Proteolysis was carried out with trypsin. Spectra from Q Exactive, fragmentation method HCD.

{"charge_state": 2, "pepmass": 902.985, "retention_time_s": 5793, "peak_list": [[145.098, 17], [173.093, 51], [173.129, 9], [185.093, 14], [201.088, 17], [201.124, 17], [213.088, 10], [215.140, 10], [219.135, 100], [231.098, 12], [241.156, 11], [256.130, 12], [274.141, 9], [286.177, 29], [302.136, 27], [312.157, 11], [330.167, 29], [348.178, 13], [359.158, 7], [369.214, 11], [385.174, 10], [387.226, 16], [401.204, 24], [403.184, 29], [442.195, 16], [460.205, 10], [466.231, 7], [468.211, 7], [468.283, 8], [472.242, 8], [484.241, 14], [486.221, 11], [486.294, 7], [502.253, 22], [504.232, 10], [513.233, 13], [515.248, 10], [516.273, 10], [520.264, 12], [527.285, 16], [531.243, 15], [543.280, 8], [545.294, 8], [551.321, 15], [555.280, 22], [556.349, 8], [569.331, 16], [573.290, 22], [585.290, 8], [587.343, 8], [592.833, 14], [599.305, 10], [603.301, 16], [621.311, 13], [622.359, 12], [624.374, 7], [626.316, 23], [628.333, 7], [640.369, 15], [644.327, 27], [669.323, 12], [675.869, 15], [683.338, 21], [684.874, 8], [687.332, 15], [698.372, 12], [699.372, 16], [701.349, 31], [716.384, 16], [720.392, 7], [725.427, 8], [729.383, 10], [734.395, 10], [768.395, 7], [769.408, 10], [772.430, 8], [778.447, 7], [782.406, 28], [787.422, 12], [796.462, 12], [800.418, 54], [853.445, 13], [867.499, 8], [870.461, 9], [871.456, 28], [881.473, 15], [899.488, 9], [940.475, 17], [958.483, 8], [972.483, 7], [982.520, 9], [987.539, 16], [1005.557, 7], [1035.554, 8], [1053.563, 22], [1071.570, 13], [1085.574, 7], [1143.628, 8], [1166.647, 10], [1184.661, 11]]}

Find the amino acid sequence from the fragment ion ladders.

The neutral mass is 1803.955 Da for the 2+ precursor at m/z 902.985.

y series from the C-terminal end, starting value H2O + H+ (19.018):
y2 219.135: +200.117 = a gap that fits L/I + S, or T + V (order open)
y3 348.178: +129.043 = E
y5 520.264: +172.086 = a gap that fits A + T (order open)
y6 621.311: +101.047 = T
y7 734.395: +113.084 = L/I
y(n) 1005.557: +271.162 = an unassigned stretch
From the last y ion to the intact peptide (MH+): 799.41 = an unassigned stretch

b series, N-terminal residue first, counted from a proton (1.007):
b2 173.093: +172.086 = a gap that fits A + T (order open)
b3 286.177: +113.084 = L/I
b4 387.226: +101.049 = T
b5 502.253: +115.027 = D
b6 573.290: +71.037 = A
b7 644.327: +71.037 = A
b8 701.349: +57.022 = G
b9 800.418: +99.069 = V
b10 871.456: +71.038 = A
b11 958.483: +87.027 = S
b12 1071.570: +113.087 = L/I
b13 1184.661: +113.091 = L/I

Partial sequence: (172.086 Da)LTDAAGVASLLT(172.086 Da)E(200.117 Da). Mass does not tell L from I, so L stands for either.

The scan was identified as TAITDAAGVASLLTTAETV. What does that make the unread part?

Gap 172.086 -> TA (172.085)
Gap 172.086 -> TA (172.085)
Gap 200.117 -> TV (200.116)
Its calculated mass is 1803.947 Da, and the precursor gives 1803.955.

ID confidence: 99%
Fragment matches:
- y2, 219.135
- y3, 348.178
- y5, 520.264
- y6, 621.311
- y7, 734.395
- y10, 1005.557
- b2, 173.093
- b3, 286.177
- b4, 387.226
- b5, 502.253
- b6, 573.290
- b7, 644.327
- b8, 701.349
- b9, 800.418
- b10, 871.456
- b11, 958.483
- b12, 1071.570
- b13, 1184.661
- y2-H2O, 201.124
- y3-H2O, 330.167
- y4-H2O, 401.204
- y6-H2O, 603.301
- y7-H2O, 716.384
- y10-H2O, 987.539
- y12-H2O, 1143.628
- b4-H2O, 369.214
- b5-H2O, 484.241
- b6-H2O, 555.280
- b7-H2O, 626.316
- b8-H2O, 683.338
- b9-H2O, 782.406
- b10-H2O, 853.445
- b11-H2O, 940.475
- b12-H2O, 1053.563
- b13-H2O, 1166.647
- a2, 145.098
- a6, 545.294
- int. AE, 201.088
- int. ET-H2O, 213.088
- int. IT, 215.140
- int. ET, 231.098
- int. TTA-H2O, 256.130
- int. TTA, 274.141
- int. TAE, 302.136
- int. TDAA, 359.158
- int. TTAE, 403.184